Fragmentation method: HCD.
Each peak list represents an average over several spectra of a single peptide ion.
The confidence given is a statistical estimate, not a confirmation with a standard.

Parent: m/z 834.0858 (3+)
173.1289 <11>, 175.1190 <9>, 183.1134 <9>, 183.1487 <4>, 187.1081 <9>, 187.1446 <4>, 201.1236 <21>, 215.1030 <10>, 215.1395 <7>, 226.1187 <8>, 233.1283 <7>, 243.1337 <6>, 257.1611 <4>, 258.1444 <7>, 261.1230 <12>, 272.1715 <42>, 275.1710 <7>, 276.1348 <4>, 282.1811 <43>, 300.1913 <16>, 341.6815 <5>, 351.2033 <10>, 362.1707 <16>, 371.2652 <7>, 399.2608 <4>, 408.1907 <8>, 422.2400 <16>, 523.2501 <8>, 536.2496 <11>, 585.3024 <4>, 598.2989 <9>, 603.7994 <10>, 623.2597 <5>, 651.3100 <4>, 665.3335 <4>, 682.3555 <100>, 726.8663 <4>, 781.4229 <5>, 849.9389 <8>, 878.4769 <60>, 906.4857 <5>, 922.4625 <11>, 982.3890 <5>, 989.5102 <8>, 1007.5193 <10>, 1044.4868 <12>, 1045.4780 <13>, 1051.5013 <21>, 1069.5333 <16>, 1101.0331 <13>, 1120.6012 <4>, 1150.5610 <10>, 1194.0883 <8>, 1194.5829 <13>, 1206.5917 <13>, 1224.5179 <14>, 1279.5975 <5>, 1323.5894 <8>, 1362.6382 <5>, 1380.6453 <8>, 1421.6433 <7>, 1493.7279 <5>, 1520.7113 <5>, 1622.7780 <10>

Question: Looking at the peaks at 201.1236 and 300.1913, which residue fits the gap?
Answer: Peak-to-peak difference 99.0677; matches valine (V), residue mass 99.0684.

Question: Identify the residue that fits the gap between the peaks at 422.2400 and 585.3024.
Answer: Observed difference: 163.0624. Matching residue: tyrosine (Y). Residue mass: 163.0633.

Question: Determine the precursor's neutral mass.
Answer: Mass (neutral) 2499.236 Da, computed as (m/z − 1.00728) × 3.

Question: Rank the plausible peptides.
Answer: ISVVGMYRN[Deamidated]EETLEPVPYFQK
Probability correct: 99%
Next best: none in contention

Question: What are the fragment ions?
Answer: 173.1289 a2, 183.1134 b2-H2O, 187.1081 internal SV, 187.1446 internal TL-CO, 201.1236 b2, 215.1395 internal TL, 233.1283 internal PY-CO, 243.1337 internal LE, 257.1611 y2-H2O, 258.1444 y2-NH3, 261.1230 internal PY, 275.1710 y2, 276.1348 internal FQ, 282.1811 b3-H2O, 300.1913 b3, 341.6815 y5 2+, 371.2652 a4, 399.2608 b4, 408.1907 internal PYF, 422.2400 y3, 536.2496 internal PYFQ, 585.3024 y4, 665.3335 y5-NH3, 682.3555 y5, 781.4229 y6, 878.4769 y7, 906.4857 b8, 989.5102 y8-H2O, 1007.5193 y8, 1051.5013 y17 2+, 1101.0331 y18 2+, 1120.6012 y9, 1150.5610 b10, 1194.0883 y20 2+, 1194.5829 y20 2+ isotope, 1279.5975 b11, 1362.6382 b12-H2O, 1380.6453 b12, 1493.7279 b13, 1622.7780 b14